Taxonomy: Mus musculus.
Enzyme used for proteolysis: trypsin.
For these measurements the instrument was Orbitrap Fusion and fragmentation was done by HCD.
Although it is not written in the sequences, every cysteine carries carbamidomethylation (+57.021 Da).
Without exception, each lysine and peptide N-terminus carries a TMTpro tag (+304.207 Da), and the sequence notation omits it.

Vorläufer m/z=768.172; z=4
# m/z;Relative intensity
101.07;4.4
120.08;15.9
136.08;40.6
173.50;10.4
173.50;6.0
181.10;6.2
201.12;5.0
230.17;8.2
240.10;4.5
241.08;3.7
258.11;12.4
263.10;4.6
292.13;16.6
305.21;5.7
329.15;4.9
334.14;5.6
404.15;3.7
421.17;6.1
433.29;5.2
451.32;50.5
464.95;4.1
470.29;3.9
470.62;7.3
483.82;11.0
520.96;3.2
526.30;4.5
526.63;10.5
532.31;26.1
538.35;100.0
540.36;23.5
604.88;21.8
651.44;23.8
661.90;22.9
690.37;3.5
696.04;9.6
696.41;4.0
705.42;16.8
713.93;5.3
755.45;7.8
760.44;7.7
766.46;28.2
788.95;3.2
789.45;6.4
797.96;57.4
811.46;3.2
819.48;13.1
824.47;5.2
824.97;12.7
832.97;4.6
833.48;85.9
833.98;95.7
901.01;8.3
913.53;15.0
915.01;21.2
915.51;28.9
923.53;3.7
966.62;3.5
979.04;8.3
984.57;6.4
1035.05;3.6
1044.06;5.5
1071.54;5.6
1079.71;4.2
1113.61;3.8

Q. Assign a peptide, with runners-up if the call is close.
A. KQTIENSQGAYQEAFDISK
Confidence: high

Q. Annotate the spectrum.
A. 101.07 immonium Q, 120.08 immonium F, 136.08 immonium Y, 201.12 int IS, 240.10 int QE-H2O, 258.11 int QE, 263.10 int FD, 292.13 int YQ, 305.21 whole tag, 329.15 int QEA, 334.14 int AFD, 421.17 int YQE, 433.29 b_2^2+, 451.32 y_1, 483.82 b_3^2+, 538.35 y_2, 540.36 b_4^2+, 604.88 b_5^2+, 651.44 y_3, 661.90 b_6^2+, 696.41 b_7-H2O^2+, 705.42 b_7^2+, 760.44 b_8-H2O^2+, 766.46 y_4, 788.95 b_9-H2O^2+, 789.45 b_9-NH3^2+, 797.96 b_9^2+, 824.47 b_10-H2O^2+, 824.97 b_10-NH3^2+, 833.48 b_10^2+, 833.98 b_10^2+ isotope, 913.53 y_5, 915.01 b_11^2+, 915.51 b_11^2+ isotope, 966.62 b_3, 979.04 b_12^2+, 984.57 y_6, 1035.05 b_13-NH3^2+, 1079.71 b_4, 1113.61 y_7

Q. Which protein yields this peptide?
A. 14-3-3 protein theta (Ywhaq, P68254), residues 139 to 157.